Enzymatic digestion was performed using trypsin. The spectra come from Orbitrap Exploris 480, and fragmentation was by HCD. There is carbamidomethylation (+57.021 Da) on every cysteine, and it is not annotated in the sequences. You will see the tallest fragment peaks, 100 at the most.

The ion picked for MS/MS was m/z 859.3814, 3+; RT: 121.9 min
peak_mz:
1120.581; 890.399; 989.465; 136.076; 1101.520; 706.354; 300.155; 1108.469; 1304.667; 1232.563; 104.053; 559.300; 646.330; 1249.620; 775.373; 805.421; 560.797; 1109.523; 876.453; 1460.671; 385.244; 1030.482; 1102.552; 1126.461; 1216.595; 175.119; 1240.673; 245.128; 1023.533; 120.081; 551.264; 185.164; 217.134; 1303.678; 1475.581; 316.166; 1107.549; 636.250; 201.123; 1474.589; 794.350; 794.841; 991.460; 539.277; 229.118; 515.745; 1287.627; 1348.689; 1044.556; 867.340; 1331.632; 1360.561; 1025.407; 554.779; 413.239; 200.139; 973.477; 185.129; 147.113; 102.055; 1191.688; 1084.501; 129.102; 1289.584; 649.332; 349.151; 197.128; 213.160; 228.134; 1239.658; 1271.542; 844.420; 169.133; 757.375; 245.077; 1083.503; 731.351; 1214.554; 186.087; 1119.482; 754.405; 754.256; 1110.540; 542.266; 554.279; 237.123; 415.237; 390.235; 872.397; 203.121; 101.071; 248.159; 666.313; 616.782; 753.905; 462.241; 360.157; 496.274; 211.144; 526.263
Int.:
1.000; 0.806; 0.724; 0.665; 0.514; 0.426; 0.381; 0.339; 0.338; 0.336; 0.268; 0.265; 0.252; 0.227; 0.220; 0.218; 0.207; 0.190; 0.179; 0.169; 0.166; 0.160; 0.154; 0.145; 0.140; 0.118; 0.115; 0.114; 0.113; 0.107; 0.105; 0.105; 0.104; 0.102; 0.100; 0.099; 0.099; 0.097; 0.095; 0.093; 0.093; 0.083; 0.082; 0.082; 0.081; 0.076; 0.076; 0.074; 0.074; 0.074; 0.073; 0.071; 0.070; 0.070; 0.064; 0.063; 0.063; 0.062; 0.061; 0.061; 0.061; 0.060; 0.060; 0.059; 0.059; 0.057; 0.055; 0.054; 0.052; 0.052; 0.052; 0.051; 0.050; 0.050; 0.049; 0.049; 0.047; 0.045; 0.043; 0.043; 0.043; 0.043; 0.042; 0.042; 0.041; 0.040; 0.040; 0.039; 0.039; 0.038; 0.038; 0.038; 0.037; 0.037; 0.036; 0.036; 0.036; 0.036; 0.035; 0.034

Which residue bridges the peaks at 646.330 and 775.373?
For a gap of 129.043, the match is glutamate (E), with residue mass 129.043.

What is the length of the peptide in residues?
23 amino acid residues.

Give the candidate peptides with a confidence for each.
YDGDTSDLSATYANLVDESPWTR
Certainty: 0.99

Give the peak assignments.
y1 +R	175.119
y3 +WT	462.241
y4 +P	559.300
y5 +S	646.330
y6 +E	775.373
y7 +D	890.399
y8 +V	989.465
y9 +L	1102.552
y10 +N	1216.595
y11 +A	1287.627
b7	754.256
b8 +L	867.340
b10 +SA	1025.407
b11 +T	1126.461
b13 +YA	1360.561
b14 +N	1474.589
y4-NH3	542.266
y6-H2O	757.375
y7-H2O	872.397
internal-YAN	349.151
Imm-E	102.055
Imm-Y	136.076
b14 isotope	1475.581
Likely interfering peptide: LADIPVPIDM[Oxidation]VDVFR [z=2] - b2 185.129, b3 300.155, b4 413.239, y9 1107.549, y11 1303.678